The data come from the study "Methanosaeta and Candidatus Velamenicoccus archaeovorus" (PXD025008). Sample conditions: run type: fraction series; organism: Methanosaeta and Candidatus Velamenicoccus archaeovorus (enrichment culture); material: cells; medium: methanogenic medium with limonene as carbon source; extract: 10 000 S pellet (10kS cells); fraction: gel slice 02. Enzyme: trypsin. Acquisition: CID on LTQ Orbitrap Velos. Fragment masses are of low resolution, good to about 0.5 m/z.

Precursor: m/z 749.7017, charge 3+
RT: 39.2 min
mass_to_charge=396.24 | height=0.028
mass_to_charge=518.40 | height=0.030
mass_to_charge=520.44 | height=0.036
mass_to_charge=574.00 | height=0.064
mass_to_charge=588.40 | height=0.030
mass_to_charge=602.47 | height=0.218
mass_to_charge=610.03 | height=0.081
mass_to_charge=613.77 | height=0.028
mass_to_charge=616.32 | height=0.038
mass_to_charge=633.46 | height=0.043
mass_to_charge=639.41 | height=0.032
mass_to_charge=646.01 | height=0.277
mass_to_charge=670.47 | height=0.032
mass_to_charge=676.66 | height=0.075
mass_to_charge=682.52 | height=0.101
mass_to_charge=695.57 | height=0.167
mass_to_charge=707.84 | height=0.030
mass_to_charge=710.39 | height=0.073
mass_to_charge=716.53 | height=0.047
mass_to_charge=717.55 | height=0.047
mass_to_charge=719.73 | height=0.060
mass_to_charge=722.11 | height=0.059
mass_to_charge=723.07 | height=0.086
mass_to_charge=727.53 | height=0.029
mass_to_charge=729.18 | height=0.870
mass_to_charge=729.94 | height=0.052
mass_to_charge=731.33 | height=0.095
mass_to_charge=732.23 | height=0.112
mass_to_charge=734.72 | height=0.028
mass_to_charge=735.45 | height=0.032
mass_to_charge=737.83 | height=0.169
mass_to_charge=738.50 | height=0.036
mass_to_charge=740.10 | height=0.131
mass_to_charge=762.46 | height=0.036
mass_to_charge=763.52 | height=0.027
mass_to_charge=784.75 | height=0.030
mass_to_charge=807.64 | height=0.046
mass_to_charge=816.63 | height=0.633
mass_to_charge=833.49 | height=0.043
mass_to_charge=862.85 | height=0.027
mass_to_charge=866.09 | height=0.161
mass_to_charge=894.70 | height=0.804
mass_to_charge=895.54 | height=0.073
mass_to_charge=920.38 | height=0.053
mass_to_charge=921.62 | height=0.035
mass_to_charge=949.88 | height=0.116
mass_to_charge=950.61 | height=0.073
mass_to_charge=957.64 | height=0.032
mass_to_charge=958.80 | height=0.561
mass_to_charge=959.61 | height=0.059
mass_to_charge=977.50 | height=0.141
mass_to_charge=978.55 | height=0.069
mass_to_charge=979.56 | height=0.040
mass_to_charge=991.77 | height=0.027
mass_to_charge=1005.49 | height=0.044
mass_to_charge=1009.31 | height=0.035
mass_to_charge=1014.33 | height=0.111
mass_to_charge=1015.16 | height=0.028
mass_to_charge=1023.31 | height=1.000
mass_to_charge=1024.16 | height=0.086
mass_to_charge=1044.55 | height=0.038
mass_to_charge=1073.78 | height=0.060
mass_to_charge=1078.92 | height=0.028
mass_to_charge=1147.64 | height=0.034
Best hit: TTEQGVELVSGPM[+15.9949]KDANDALR (prob. 99%)
PTMs: oxidation on M13
Formula: C92H155N27O36S
Calculated mass: 2246.0849 Da
Precursor mass error: -0.7 ppm
Explained intensity: 58%
Backbone bonds with an ion: 11 of 20
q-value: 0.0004
Neutral mass: 2246.083 Da
Identified fragments:
- y19^2+, 1023.31
- y17^2+, 894.70
- y15^2+, 816.63
- y18^2+, 958.80
- y12^2+, 646.01
- y11^2+, 602.47
- b14^2+, 737.83
- y13^2+, 695.57
- y16^2+, 866.09
- y18-H2O^2+ or y18-NH3^2+, 949.88
- y19-H2O^2+ or y19-NH3^2+, 1014.33
- y19^3+, 682.52
- y10^2+, 574.00
- b10, 1044.55
- b6, 616.32
- y5, 588.40